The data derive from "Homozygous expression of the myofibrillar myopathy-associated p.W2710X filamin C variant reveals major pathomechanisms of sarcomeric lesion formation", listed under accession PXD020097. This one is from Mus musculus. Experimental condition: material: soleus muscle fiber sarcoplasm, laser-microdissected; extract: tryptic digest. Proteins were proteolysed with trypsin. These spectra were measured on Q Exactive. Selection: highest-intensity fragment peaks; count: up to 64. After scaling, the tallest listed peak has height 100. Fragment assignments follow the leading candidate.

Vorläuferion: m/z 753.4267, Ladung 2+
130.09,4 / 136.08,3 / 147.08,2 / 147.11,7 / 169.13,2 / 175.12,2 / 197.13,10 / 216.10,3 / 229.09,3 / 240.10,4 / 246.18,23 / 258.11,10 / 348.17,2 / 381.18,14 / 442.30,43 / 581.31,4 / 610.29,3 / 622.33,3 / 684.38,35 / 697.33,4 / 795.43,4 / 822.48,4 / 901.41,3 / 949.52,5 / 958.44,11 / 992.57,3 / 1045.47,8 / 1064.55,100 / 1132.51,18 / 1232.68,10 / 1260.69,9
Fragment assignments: y1-NH3 130.09 | imm Y 136.08 | y1 147.11 | internal-PV-CO 169.13 | internal-PV 197.13 | y2 246.18 | internal-PPAD 381.18 | y4 442.30 | b10++ 581.31 | b5 684.38 | y8 822.48 | b8 949.52 | b9 1064.55
Possible peptides: {"(cam)-RPPLYPPADPVVK": "55%", "anything else": "45%"}
Measured neutral mass: 1504.839 Da